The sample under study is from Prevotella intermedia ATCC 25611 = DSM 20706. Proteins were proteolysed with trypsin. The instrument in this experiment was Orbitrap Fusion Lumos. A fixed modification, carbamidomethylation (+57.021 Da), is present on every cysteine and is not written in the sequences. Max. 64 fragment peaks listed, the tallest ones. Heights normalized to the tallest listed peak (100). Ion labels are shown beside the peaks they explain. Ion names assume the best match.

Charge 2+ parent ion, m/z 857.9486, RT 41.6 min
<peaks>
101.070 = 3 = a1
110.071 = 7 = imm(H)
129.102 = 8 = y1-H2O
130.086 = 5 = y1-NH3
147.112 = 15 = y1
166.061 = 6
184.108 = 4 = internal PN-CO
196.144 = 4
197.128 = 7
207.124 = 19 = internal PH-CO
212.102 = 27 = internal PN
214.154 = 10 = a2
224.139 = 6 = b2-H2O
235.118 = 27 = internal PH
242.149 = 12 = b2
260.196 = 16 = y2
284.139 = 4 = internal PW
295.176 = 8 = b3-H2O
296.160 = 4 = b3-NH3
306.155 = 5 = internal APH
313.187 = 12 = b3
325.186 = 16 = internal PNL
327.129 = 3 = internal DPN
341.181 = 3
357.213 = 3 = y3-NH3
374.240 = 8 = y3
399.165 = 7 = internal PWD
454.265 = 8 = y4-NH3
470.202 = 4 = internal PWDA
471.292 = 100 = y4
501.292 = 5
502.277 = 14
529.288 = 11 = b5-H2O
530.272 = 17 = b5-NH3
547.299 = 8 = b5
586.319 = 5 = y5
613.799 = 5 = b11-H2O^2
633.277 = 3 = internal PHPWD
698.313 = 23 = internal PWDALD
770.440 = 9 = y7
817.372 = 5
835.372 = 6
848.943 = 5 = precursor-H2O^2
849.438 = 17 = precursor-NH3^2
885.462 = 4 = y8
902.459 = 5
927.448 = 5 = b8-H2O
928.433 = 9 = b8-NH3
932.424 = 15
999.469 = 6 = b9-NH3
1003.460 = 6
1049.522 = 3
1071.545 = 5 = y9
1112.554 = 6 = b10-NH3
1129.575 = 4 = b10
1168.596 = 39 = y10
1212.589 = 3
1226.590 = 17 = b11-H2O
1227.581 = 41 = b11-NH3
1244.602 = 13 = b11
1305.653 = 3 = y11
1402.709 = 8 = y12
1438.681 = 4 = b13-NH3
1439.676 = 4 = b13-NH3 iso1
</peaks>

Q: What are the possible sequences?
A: QLAPHPWDALDPNLK, 0.99

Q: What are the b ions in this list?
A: b2, b3, b5, b10 and b11.